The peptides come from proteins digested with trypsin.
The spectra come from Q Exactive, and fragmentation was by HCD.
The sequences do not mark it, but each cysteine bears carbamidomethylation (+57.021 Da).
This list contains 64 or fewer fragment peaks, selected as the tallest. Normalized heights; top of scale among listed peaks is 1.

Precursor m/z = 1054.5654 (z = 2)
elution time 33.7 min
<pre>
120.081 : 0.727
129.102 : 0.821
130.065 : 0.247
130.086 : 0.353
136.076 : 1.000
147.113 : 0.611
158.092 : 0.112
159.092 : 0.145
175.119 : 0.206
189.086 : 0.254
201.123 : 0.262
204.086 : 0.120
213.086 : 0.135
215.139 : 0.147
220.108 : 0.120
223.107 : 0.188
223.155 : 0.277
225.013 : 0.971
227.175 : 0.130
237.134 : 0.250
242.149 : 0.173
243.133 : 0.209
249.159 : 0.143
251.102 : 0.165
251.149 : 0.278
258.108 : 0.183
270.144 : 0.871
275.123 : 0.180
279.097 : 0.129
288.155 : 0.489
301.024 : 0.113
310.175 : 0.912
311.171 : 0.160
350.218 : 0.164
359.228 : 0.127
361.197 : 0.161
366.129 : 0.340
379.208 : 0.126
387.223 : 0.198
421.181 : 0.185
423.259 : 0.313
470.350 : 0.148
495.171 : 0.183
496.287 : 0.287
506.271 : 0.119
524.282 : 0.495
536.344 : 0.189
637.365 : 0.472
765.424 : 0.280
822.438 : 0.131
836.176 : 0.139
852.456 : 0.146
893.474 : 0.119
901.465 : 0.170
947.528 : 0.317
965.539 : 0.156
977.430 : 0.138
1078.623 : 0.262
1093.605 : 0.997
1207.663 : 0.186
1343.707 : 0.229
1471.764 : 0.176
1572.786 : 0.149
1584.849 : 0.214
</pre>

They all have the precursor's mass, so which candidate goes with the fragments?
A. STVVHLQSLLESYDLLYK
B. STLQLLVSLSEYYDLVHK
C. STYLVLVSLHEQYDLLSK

The answer is A, STVVHLQSLLESYDLLYK.

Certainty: 99%
Annotated peaks:
ion	m/z
Y immonium	136.08
y2	310.18
b3-H2O	270.14
y1-H2O	129.10
y1	147.11
b5	524.28
b3	288.16
b6	637.37
y1-NH3	130.09
internal SYD	366.13
b9-H2O	947.53
y3	423.26
a5	496.29
b7	765.42
internal HL	251.15
internal HL-CO	223.16
internal TV	201.12
b10	1078.62
b2	189.09
internal VH	237.13
y11	1343.71
y13	1584.85
internal LE	243.13
b4	387.22
y4	536.34
internal SY-CO	223.11
b11	1207.66
internal ESYD	495.17
y12	1471.76
internal LQ	242.15
y7	901.47
internal SY	251.10
internal VHL	350.22
b9	965.54
b14	1572.79
internal LE-CO	215.14
b8	852.46
internal LL	227.18
internal YD	279.10
a4	359.23
internal HLQ	379.21
b5-H2O	506.27